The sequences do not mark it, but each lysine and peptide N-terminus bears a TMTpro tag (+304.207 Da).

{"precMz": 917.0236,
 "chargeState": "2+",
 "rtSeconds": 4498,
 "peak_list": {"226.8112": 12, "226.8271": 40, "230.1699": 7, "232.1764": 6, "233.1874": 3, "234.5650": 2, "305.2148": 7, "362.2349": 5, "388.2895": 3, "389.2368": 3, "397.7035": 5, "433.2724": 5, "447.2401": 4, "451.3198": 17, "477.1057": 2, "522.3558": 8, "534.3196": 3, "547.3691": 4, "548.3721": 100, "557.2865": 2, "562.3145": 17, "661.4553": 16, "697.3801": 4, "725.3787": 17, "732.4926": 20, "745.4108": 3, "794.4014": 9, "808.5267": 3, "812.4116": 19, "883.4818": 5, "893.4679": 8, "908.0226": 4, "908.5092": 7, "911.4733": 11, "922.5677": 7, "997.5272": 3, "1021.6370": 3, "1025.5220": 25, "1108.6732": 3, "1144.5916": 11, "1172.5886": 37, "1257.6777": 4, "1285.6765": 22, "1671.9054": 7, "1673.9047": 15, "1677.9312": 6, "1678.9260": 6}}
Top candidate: GAEYSVNFLPK, 99%
Calculated monoisotopic mass: 1832.0329 Da
Matched intensity: 70%
Observed mass: 1832.033 Da
Order taken from the database: none
Fragment assignments:
| m/z | ion |
|---|---|
| 305.2148 | intact tag |
| 362.2349 | b1 |
| 433.2724 | b2 |
| 451.3198 | y1 |
| 534.3196 | a3 |
| 548.3721 | y2 |
| 562.3145 | b3 |
| 661.4553 | y3 |
| 697.3801 | a4 |
| 725.3787 | b4 |
| 794.4014 | b5-H2O |
| 808.5267 | y4 |
| 812.4116 | b5 |
| 883.4818 | a6 |
| 893.4679 | b6-H2O |
| 908.0226 | parent-H2O^2 |
| 908.5092 | parent-NH3^2 |
| 911.4733 | b6 |
| 922.5677 | y5 |
| 997.5272 | a7 |
| 1021.6370 | y6 |
| 1025.5220 | b7 |
| 1108.6732 | y7 |
| 1144.5916 | a8 |
| 1172.5886 | b8 |
| 1257.6777 | a9 |
| 1285.6765 | b9 |

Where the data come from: The peptides come from proteins digested with trypsin. Source instrument: Orbitrap Fusion Lumos.